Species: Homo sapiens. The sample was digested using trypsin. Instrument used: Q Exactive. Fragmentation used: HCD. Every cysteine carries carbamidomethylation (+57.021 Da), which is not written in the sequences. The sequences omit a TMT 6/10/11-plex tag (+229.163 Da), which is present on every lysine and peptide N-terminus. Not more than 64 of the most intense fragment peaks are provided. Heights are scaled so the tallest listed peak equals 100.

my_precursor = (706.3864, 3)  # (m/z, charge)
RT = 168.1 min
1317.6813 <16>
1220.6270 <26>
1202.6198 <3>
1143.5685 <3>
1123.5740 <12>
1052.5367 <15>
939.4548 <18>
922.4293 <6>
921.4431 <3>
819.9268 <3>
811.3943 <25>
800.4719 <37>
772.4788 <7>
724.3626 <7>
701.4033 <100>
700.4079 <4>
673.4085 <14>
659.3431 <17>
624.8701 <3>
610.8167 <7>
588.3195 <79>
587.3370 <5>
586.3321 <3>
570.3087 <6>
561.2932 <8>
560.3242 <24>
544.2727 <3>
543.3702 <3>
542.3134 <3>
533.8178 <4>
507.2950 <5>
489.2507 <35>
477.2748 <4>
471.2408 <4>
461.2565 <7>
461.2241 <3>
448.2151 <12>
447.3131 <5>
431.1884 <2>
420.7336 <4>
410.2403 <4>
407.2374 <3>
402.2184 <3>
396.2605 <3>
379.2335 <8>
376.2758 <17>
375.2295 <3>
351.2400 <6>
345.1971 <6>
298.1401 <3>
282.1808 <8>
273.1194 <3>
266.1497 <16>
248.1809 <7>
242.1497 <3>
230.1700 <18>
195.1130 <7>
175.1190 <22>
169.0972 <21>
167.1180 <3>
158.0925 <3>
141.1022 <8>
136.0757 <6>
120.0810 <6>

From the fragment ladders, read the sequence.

The precursor appears at m/z 706.3864 with charge 3+; its neutral mass is 2116.137 Da.

From the C-terminus, the y series, with water plus one proton (19.018) as its origin:
y1 175.1190: +156.1012 = R
y? 448.2151: +273.0961 = a gap that may be C(+57.02) + L/I, or S + W (this step gives no order)
y? 561.2932: +113.0781 = L/I
y? 724.3626: +163.0694 = Y
y? 811.3943: +87.0317 = S
y? 939.4548: +128.0605 = Q
y? 1052.5367: +113.0819 = L/I
y? 1123.5740: +71.0373 = A
y? 1220.6270: +97.0530 = P
y? 1317.6813: +97.0543 = P
What remains between the final y ion and the whole peptide (MH+)? 799.46 = a gap of unknown composition

Here is the b series, read from the N-terminus and starting from a proton (1.007):
b1 345.1971: +344.1898 = D with the terminal +229.16
b2 402.2184: +57.0213 = G
b3 489.2507: +87.0323 = S
b4 588.3195: +99.0688 = V
b5 701.4033: +113.0838 = L/I
b6 800.4719: +99.0686 = V

These singly charged ions give only part of the sequence: DGSVLVPPALQSYL<273.0961>R. Each L may be isoleucine.

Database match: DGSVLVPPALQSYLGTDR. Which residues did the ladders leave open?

273.0961: GTD, 273.096 by calculation
Its calculated mass is 2116.137 Da, and the precursor gives 2116.137.

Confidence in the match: high
Ions assigned: 701.40: b5, 588.32: b4, 800.47: b6, 489.25: b3, 1220.63: y11, 811.39: y7, 560.32: a4, 175.12: y1, 169.10: internal PA, 939.45: y8, 230.17: cleaved tag, 659.34: y12 2+, 1317.68: y12, 266.15: internal PPA, 1052.54: y9, 673.41: a5, 448.22: y4, 1123.57: y10, 379.23: internal PPAL, 141.10: internal PA-CO, 561.29: y5, 282.18: internal PAL, 195.11: internal PP, 461.26: a3, 610.82: y11 2+, 724.36: y6, 772.48: a6, 345.20: b1, 922.43: y8-NH3, 570.31: b4-H2O, 136.08: Y immonium, 507.30: internal PPALQ, 410.24: internal PALQ, 471.24: b3-H2O, 921.44: y8-H2O, 461.22: y8-H2O 2+, 402.22: b2, 158.09: y1-NH3, 273.12: y2-NH3, 242.15: internal LQ, 1202.62: y11-H2O, 544.27: y5-NH3, 167.12: internal PP-CO, 431.19: y4-NH3